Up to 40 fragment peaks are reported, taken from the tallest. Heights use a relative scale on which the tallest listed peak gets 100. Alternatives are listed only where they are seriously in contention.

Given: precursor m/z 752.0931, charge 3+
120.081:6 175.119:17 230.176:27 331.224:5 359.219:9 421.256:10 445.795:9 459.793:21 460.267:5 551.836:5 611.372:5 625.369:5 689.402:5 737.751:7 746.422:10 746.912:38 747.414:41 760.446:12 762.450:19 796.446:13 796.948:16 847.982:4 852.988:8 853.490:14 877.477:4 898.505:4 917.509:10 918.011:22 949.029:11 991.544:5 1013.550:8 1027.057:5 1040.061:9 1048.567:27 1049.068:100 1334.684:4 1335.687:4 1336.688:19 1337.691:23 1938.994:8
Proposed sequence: (tmt)-ETTK(tmt)PSFQDVLEFVR
P(correct): 0.99
PTMs: a TMT 6/10/11-plex tag on the N-terminus and a TMT 6/10/11-plex tag on K4; Monoisotopic mass: 2253.2411 Da; Error: +7.3 ppm; Backbone bonds with an ion: 11 of 14; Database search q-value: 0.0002; Protein: Pole-localizer protein TmaR (tmaR, P0A8M8); Protein's organism: Escherichia coli; Measured neutral mass: 2253.257 Da
Labelled peaks: 747.414 b9 2+ iso1 | 746.912 b9 2+ | 1337.691 y11 iso1 | 918.011 b12 2+ iso1 | 459.793 b4 2+ | 1336.688 y11 | 762.450 y6 | 175.119 y1 | 796.948 b10 2+ iso1 | 853.490 b11 2+ iso1 | 796.446 b10 2+ | 917.509 b12 2+ | 421.256 y3 | 746.422 precursor-NH3 3+ | 359.219 b1 | 852.988 b11 2+ | 120.081 immonium F | 625.369 b7 2+ | 689.402 b8 2+ | 551.836 b6 2+ | 331.224 a1 | 460.267 b2 | 877.477 y7

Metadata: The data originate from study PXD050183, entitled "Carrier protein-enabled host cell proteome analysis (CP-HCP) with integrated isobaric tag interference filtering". Organism(s): Escherichia coli. Recorded for this sample: strain: DH5-alpha; material: cell lysate digest; medium: LB broth. Proteins were cut into peptides with trypsin. These are HCD spectra acquired on Orbitrap Fusion.